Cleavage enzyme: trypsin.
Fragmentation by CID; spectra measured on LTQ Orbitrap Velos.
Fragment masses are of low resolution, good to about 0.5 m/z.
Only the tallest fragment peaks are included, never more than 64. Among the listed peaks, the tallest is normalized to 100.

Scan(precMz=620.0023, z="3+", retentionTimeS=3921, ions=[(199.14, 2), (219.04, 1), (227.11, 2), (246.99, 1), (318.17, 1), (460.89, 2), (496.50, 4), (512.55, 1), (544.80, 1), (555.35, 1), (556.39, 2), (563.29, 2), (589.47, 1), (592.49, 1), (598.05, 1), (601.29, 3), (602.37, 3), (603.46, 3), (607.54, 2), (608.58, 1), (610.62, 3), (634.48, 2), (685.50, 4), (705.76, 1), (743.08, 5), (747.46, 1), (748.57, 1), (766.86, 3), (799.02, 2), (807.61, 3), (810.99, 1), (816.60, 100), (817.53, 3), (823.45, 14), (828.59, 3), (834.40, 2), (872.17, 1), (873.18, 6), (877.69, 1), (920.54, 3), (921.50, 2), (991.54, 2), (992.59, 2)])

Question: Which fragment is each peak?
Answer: 634.48: y6; 685.50: y13^2; 743.08: y14^2; 816.60: y15^2; 873.18: y16^2; 227.11: b2; 807.61: y15-H2O^2

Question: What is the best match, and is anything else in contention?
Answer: IIFDGIEHVSIASLSEK
Match probability: 0.99

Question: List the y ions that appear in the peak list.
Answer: y6, y13, y14, y15 and y16.

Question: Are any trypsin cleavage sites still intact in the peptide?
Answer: There are none.